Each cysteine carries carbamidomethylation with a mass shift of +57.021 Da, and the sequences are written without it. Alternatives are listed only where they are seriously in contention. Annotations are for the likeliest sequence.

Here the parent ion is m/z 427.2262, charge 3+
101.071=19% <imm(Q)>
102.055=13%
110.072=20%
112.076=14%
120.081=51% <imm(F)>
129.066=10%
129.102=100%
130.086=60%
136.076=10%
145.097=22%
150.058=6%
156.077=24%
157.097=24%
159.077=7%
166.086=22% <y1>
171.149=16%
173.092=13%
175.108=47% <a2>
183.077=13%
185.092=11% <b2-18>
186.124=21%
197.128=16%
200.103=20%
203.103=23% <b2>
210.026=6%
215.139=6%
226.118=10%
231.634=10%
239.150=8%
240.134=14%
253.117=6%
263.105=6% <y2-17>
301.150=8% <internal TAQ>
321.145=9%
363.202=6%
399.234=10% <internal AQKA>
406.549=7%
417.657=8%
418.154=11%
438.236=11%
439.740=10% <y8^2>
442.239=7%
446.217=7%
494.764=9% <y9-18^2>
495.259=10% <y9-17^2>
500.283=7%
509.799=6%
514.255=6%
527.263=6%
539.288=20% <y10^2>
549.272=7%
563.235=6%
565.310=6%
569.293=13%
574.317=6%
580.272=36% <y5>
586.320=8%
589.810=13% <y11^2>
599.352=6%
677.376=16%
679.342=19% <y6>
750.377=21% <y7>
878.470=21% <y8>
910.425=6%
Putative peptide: TTAQKAVGKDNF
Match probability: 99%
Precursor mass error: -0.0 ppm; Intensity explained: 36%; Bonds covered: 7 of 11; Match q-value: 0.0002

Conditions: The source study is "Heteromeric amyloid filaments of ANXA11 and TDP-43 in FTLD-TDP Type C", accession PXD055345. This one is from Homo sapiens. Conditions of this sample: material: prefrontal cortex, sarkosyl-insoluble filament extract; clinical group: FTLD-TDP type C; extract: sarkosyl-insoluble, chymotrypsin digest; fraction: 1. The digest was prepared with chymotrypsin. Instrument: Q Exactive Plus; fragmentation: HCD.